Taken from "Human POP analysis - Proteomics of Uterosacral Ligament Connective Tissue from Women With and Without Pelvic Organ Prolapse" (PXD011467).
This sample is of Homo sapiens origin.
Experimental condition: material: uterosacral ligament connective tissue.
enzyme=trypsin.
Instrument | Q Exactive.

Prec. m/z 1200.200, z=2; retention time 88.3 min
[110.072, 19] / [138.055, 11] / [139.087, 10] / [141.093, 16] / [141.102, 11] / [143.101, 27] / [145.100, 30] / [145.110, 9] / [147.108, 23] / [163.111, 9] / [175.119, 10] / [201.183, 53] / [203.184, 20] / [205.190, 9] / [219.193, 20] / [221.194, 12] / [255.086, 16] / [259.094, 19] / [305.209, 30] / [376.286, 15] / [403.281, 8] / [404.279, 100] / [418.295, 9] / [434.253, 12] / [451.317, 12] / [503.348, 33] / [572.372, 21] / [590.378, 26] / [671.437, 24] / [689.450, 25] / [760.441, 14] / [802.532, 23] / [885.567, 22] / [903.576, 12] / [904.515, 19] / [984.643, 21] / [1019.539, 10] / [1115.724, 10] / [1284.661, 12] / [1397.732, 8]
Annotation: y1 +K(itraq8) at 451.317, y5 at 904.515, y6 +D at 1019.539, y8 +HQ at 1284.661, y9 +L at 1397.732, b1 +(itraq8)-V at 404.279, b2 +V at 503.348, b3 +S at 590.378, b4 +V at 689.450, b5 +L at 802.532, b6 +T at 903.576, b8 +VL at 1115.724, b3-H2O at 572.372, b4-H2O at 671.437, b6-H2O at 885.567, b7-H2O at 984.643, a1 at 376.286, immonium H at 110.072, tag ion at 305.209
Sequences that fit:
1. (itraq8)-VVSVLTVLHQDWLN(-nh3)GK(itraq8) [70%]